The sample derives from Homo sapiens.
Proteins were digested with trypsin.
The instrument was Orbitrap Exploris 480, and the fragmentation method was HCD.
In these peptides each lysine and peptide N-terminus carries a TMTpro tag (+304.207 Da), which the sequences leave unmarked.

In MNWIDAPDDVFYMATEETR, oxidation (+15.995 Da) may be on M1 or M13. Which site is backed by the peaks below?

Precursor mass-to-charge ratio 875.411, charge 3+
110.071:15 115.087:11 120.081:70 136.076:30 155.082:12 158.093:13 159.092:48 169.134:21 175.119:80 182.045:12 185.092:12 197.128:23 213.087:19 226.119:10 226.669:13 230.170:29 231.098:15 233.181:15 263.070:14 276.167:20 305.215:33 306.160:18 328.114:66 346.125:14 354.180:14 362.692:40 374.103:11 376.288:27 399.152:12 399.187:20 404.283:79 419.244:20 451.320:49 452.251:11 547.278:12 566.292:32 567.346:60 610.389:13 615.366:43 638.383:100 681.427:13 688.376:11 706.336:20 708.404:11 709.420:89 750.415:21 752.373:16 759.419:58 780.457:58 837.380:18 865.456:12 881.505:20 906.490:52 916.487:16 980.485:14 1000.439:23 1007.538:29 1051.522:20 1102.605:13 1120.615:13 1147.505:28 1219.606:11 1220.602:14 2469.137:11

M[Oxidation]NWIDAPDDVFYMATEETR, modified at M1. b(2) at 566.292, y(8) at 1000.439 and y(9) at 1147.505 will fit M1 but will not fit M13.

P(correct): 0.90
Annotated peaks: 120.081 -> F immonium, 136.076 -> Y immonium, 158.093 -> y(1)-NH3, 159.092 -> W immonium, 175.119 -> y(1), 276.167 -> y(2), 305.215 -> tag ion, 328.114 -> internal PDD, 399.152 -> internal DAPD, 452.251 -> b(1), 566.292 -> b(2), 688.376 -> b(3)-CH4SO, 706.336 -> y(6), 752.373 -> b(3), 837.380 -> y(7), 865.456 -> b(4), 916.487 -> b(5)-CH4SO, 980.485 -> b(5), 1000.439 -> y(8), 1051.522 -> b(6), 1147.505 -> y(9)